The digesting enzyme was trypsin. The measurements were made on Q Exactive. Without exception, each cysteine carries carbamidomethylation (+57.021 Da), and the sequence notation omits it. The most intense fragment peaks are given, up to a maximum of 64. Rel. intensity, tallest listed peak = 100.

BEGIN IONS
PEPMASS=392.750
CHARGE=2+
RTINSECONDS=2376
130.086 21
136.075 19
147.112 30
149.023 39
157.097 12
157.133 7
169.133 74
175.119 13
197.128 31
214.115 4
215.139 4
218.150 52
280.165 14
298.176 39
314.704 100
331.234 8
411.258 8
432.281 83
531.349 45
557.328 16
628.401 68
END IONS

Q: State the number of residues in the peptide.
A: It contains 8 residues.

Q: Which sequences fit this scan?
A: GVPVTIAK (99%)

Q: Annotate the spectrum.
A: 147.112 y1 | 218.150 y2 | 331.234 y3 | 432.281 y4 | 531.349 y5 | 628.401 y6 | 314.704 y6^2 | 157.097 b2 | 130.086 y1-NH3 | 169.133 int(VP-CO) | 197.128 int(VP) | 215.139 int(TI) | 280.165 int(PVT-H2O) | 298.176 int(PVT) | 411.258 int(PVTI)

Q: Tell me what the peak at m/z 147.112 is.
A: The peak at m/z 147.112 comes from y1, that is, the last residue (K), charge 1+.

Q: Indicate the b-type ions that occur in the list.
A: b2.

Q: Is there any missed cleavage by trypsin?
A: It has none.